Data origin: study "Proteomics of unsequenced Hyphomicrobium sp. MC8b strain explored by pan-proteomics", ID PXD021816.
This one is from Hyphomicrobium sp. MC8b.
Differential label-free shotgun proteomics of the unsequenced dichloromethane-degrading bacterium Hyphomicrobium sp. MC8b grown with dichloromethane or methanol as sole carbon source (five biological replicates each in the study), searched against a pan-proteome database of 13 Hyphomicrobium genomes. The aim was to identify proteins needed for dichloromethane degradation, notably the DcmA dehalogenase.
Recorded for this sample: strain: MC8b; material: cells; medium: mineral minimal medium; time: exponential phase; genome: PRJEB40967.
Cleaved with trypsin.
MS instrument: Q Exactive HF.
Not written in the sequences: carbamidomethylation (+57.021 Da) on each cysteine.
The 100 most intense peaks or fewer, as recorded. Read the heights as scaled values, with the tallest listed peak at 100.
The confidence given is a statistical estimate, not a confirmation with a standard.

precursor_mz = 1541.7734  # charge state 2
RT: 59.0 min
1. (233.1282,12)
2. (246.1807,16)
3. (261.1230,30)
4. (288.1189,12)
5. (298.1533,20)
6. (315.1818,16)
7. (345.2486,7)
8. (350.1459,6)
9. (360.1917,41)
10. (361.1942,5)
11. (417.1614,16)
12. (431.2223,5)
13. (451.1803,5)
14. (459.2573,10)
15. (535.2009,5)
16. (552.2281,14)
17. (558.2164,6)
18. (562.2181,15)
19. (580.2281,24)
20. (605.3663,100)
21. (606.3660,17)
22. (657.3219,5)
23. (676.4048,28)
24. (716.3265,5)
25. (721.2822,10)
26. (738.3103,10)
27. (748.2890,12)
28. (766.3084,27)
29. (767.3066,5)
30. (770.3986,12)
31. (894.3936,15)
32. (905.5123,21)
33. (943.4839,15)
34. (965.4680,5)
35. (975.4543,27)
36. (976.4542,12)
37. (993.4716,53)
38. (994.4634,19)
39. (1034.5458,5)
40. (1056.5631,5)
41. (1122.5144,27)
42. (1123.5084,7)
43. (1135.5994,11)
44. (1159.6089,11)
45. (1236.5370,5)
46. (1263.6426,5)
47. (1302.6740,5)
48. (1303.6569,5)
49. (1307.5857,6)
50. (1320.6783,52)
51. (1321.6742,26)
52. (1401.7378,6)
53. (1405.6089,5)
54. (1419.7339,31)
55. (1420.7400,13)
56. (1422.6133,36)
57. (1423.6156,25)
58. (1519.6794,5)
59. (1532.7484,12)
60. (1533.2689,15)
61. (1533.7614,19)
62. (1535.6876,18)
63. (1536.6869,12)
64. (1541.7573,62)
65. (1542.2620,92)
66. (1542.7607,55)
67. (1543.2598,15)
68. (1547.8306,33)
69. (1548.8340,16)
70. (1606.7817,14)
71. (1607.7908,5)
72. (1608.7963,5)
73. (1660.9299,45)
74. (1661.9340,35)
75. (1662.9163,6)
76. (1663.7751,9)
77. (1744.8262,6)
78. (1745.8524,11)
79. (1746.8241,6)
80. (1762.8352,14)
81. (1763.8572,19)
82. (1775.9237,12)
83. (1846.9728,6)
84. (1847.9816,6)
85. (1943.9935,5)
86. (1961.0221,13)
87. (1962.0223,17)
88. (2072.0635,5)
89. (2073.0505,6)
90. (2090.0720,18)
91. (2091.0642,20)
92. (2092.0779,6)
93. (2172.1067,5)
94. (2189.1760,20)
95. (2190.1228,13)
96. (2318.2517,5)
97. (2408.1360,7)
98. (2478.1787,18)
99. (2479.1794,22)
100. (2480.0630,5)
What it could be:
1. TGEEFW(ox)KVENADIKVGQTETQAPYVVK - 30%
Neutral mass: 3081.532 Da
Peak labels:
- 233.1282: int. PY-CO
- 246.1807: y2
- 261.1230: int. PY
- 288.1189: b3
- 345.2486: y3
- 350.1459: int. FW(ox)
- 360.1917: int. PYV
- 361.1942: int. PYV isotope
- 417.1614: b4
- 459.2573: int. PYVV
- 605.3663: y5
- 606.3660: y5 isotope
- 676.4048: y6
- 738.3103: a6
- 748.2890: b6-H2O
- 766.3084: b6
- 767.3066: b6 isotope
- 894.3936: b7
- 905.5123: y8
- 965.4680: b17-H2O++
- 975.4543: b8-H2O
- 976.4542: b8-H2O isotope
- 993.4716: b8
- 1034.5458: y9
- 1122.5144: b9
- 1123.5084: b9 isotope
- 1135.5994: y10
- 1236.5370: b10
- 1263.6426: y11
- 1302.6740: y12-H2O
- 1303.6569: y12-NH3
- 1307.5857: b11
- 1320.6783: y12
- 1321.6742: y12 isotope
- 1401.7378: y13-H2O
- 1405.6089: b12-NH3
- 1419.7339: y13
- 1420.7400: y13 isotope
- 1422.6133: b12
- 1423.6156: b12 isotope
- 1532.7484: parent-H2O++
- 1533.2689: parent-NH3++
- 1533.7614: parent-NH3++ isotope
- 1535.6876: b13
- 1536.6869: b13 isotope
- 1547.8306: y14
- 1548.8340: y14 isotope
- 1660.9299: y15
- 1661.9340: y15 isotope
- 1663.7751: b14
- 1744.8262: b15-H2O
- 1745.8524: b15-NH3
- 1762.8352: b15
- 1775.9237: y16
- 1846.9728: y17
- 1847.9816: y17 isotope
- 1943.9935: y18-NH3
- 1961.0221: y18
- 1962.0223: y18 isotope
- 2072.0635: y19-H2O
- 2073.0505: y19-H2O isotope
- 2090.0720: y19
- 2091.0642: y19 isotope
- 2092.0779: y19 2nd isotope
- 2172.1067: y20-NH3
- 2189.1760: y20
- 2478.1787: b22
- 2479.1794: b22 isotope